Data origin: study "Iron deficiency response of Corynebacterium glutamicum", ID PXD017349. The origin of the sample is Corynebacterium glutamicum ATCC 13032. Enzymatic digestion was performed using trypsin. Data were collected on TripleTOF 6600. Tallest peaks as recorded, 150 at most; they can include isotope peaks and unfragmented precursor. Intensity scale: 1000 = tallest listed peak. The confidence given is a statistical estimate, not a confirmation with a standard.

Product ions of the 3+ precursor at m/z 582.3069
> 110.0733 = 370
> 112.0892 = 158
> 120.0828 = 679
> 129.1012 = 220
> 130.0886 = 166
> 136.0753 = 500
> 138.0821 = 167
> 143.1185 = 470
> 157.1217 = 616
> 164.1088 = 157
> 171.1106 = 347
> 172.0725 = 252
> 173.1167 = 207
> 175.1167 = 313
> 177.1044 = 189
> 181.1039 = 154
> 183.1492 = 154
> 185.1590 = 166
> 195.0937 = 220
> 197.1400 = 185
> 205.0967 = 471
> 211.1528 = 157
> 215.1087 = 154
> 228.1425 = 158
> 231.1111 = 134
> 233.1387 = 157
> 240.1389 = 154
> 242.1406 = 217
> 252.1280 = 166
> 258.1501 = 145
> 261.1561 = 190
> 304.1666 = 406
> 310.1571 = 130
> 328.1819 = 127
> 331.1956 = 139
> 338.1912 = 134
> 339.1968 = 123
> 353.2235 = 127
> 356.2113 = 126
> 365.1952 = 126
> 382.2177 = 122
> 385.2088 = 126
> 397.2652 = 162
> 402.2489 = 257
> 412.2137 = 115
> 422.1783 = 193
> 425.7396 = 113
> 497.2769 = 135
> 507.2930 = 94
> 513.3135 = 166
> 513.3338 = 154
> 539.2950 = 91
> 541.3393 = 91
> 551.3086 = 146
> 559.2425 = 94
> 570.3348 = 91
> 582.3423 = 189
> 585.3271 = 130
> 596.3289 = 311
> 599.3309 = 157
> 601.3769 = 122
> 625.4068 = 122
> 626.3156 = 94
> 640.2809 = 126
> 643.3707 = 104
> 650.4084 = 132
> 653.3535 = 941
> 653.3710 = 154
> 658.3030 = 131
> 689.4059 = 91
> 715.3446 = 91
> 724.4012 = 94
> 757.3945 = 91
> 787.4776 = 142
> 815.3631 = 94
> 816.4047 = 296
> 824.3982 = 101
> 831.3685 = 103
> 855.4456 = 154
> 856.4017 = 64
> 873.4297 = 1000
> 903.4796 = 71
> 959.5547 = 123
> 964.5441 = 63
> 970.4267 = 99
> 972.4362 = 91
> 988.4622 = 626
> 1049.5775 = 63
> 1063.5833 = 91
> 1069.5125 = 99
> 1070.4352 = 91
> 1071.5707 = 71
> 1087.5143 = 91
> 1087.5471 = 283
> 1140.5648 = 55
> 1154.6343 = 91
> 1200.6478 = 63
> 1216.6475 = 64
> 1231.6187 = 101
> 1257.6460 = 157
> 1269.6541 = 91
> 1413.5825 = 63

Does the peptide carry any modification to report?
None to report.

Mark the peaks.
175.1167 y1, 173.1167 y3^2+, 402.2489 y4, 539.2950 y5, 596.3289 y6, 653.3535 y7, 816.4047 y8, 873.4297 y9, 988.4622 y10, 1087.5143 y11, 1257.6460 y13, 205.0967 b2, 304.1666 b3, 757.3945 b16^2+, 856.4017 y9-NH3, 1069.5125 y11-H2O, 177.1044 a2, 365.1952 internal GHGI, 385.2088 internal GIVD, 110.0733 immonium H, 120.0828 immonium F, 136.0753 immonium Y

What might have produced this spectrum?
FGVALGIVDGYGGHGIGR (99%)

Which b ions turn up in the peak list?
b2, b3 and b16.